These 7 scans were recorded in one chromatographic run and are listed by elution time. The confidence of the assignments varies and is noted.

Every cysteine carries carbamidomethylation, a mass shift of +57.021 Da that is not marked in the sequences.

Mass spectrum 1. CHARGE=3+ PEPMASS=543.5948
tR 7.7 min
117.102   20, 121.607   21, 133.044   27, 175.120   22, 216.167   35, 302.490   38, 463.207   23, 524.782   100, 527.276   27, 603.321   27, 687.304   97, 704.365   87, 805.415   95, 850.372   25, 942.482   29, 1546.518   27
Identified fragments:
| m/z | ion |
|---|---|
| 687.304 | b5 |
| 805.415 | y7 |
| 704.365 | y6 |
| 942.482 | y8 |
| 133.044 | imm. C(cam) |
| 527.276 | b4 |
| 603.321 | y5 |
| 463.207 | b7(2+) |
| 175.120 | y1 |
Best candidate: RAPW(+15.99)CHTTNSQVR (prob. 65%); or RAP(+15.99)WCHTTNSQVR (prob. 5%)
Observed mass: 1627.763 Da

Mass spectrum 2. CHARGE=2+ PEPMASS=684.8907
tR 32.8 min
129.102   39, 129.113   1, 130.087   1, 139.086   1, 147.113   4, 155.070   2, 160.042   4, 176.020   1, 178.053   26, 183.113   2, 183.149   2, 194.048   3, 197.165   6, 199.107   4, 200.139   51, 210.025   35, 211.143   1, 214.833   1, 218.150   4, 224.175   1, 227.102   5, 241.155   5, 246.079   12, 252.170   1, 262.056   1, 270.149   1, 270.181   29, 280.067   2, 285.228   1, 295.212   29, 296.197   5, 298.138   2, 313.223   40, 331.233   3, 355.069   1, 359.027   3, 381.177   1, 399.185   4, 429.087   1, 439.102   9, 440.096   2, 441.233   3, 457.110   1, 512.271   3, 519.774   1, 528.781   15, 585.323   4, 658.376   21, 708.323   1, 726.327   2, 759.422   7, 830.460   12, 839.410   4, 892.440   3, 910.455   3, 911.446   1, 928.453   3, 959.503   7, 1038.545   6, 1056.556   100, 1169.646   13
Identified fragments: no ion series assigned
Best candidate: not identified
Observed mass: 1367.767 Da

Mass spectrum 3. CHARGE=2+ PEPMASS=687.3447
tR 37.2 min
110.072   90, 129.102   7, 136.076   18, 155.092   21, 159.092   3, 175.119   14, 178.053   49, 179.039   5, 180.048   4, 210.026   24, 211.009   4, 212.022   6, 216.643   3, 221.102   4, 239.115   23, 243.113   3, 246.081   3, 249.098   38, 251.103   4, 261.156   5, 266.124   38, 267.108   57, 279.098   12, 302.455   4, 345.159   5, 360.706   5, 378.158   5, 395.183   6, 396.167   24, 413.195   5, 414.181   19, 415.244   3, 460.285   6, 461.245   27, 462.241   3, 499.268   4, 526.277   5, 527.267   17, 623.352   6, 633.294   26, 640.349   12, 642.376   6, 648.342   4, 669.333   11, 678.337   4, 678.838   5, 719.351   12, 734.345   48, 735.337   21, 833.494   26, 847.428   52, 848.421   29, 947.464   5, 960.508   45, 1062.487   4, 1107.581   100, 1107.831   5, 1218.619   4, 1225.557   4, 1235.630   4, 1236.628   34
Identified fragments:
| m/z | ion |
|---|---|
| 1107.581 | y10 |
| 110.072 | imm. H |
| 267.108 | b2 |
| 847.428 | y8 |
| 734.345 | y7 |
| 960.508 | y9 |
| 249.098 | b2-H2O |
| 1236.628 | y11 |
| 461.245 | y4 |
| 633.294 | y6 |
| 396.167 | b3-H2O |
| 239.115 | a2 |
| 414.181 | b3 |
| 527.267 | b4 |
| 175.119 | y1 |
| 640.349 | b5 |
| 678.838 | precursor-NH3(2+) |
| 499.268 | a4 |
| 678.337 | precursor-H2O(2+) |
| 1218.619 | y11-H2O |
Best candidate: HQ(+0.98)FLLTGDTQGR (prob. 95%)
Observed mass: 1372.675 Da

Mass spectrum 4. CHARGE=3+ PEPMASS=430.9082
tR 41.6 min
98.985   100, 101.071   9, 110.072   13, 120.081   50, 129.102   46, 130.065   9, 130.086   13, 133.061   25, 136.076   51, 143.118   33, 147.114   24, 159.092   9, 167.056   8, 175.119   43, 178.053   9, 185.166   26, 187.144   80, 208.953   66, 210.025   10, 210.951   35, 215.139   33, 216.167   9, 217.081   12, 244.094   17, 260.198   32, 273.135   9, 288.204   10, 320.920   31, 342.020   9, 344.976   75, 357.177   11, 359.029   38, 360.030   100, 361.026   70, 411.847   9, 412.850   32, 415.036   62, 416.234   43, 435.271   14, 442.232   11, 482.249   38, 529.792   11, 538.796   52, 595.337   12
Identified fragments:
| m/z | ion |
|---|---|
| 187.144 | a2 |
| 538.796 | y9(2+) |
| 175.119 | y1 |
| 482.249 | y8(2+) |
| 215.139 | b2 |
| 595.337 | y10(2+) |
| 529.792 | y9-H2O(2+) |
| 288.204 | y2 |
Best candidate: TLLPVSKPEIR and a calcium ion in place of two protons (+37.947 Da), position not fixed by the fragments (prob. 90%)
Observed mass: 1289.703 Da

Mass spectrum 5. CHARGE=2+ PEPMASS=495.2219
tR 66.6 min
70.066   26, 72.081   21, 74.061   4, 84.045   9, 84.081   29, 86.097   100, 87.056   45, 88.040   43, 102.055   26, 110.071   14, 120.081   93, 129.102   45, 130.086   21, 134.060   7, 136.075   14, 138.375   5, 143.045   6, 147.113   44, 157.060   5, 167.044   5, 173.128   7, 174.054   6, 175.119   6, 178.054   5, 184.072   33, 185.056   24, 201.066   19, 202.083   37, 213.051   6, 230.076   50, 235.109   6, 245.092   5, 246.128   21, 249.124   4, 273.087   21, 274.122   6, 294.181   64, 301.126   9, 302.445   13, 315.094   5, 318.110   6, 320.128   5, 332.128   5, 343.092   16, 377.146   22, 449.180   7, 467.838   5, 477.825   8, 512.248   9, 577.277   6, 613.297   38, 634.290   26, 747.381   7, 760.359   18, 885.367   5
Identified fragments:
| m/z | ion |
|---|---|
| 120.081 | imm. F |
| 294.181 | y2 |
| 230.076 | b2 |
| 87.056 | a1 |
| 129.102 | y1-H2O |
| 147.113 | y1 |
| 88.040 | imm. D |
| 613.297 | y4 |
| 202.083 | a2 |
| 84.081 | imm. K-NH3 |
| 377.146 | b3 |
| 130.086 | y1-NH3 |
| 760.359 | y5 |
| 512.248 | y3 |
| 213.051 | b2-NH3 |
| 249.124 | internal FT |
| 74.061 | imm. T |
Best candidate: NDFTW(+31.99)FK (prob. 90%)
Observed mass: 988.429 Da

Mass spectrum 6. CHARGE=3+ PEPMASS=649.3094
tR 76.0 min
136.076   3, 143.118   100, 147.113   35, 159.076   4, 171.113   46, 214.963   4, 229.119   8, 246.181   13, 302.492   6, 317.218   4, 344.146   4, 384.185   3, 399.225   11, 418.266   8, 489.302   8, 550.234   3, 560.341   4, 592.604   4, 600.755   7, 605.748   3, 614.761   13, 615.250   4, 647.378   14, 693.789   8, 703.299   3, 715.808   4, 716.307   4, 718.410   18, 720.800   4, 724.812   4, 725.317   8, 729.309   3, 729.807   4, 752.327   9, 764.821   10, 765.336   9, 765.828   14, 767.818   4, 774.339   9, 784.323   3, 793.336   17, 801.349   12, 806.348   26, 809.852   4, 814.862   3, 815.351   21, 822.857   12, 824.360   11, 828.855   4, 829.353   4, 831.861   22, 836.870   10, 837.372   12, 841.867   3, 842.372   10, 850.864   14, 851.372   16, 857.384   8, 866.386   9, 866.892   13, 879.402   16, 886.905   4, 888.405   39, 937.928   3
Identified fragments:
| m/z | ion |
|---|---|
| 143.118 | a2 |
| 171.113 | b2 |
| 888.405 | y17(2+) |
| 147.113 | y1 |
| 831.861 | y16(2+) |
| 718.410 | y8 |
| 879.402 | y17-H2O(2+) |
| 647.378 | y7 |
| 246.181 | y2 |
| 822.857 | y16-H2O(2+) |
| 399.225 | b4 |
| 489.302 | y5 |
| 418.266 | y4 |
| 229.119 | internal LD |
| 725.317 | y14(2+)+i |
| 724.812 | y14(2+) |
| 592.604 | y17(3+) |
| 716.307 | y14-NH3(2+) |
| 317.218 | y3 |
| 560.341 | y6 |
| 159.076 | internal GT |
| 715.808 | y14-H2O(2+) |
Best candidate: AVLDVFEEGTEASAATAVK, carrying a potassium ion in place of a proton (+37.956 Da) at an undetermined site (prob. 90%)
Observed mass: 1944.906 Da

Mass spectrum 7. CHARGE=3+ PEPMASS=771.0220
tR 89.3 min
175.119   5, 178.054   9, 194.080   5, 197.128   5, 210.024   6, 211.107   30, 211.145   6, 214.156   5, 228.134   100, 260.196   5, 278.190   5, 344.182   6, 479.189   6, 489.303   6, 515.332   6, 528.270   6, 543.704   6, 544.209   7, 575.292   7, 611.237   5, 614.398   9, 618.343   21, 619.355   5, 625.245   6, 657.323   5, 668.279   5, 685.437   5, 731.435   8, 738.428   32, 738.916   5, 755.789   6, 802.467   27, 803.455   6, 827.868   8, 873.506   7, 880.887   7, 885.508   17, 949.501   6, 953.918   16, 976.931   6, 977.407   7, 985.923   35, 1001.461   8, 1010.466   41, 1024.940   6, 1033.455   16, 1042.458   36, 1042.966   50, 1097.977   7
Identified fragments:
| m/z | ion |
|---|---|
| 228.134 | b2 |
| 1042.966 | y17(2+)+i |
| 1010.466 | y17-CH4SO(2+) |
| 1042.458 | y17(2+) |
| 985.923 | y16(2+) |
| 211.107 | b2-NH3 |
| 802.467 | y7 |
| 618.343 | y5 |
| 885.508 | y8-CH4SO |
| 953.918 | y16-CH4SO(2+) |
| 1033.455 | y17-H2O(2+) |
| 731.435 | y6 |
| 827.868 | y13(2+) |
| 1097.977 | y18-NH3(2+) |
| 977.407 | y16-NH3(2+) |
| 949.501 | y8 |
| 489.303 | y4 |
| 657.323 | b6 |
| 260.196 | y2 |
Best candidate: VQLSNDFDEYIM(+15.99)AIEQTIK + a calcium ion in place of two protons (+37.947 Da) (site open) (prob. 90%)
Observed mass: 2310.044 Da

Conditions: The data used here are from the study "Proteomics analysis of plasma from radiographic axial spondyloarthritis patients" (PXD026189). Species sampled: Homo sapiens. The sample: material: depleted plasma; time: baseline; treatment: none (pre-treatment); clinical group: axial spondyloarthritis, responder. Peptides were generated by digestion with trypsin. Mass spectrometer used: Q Exactive HF.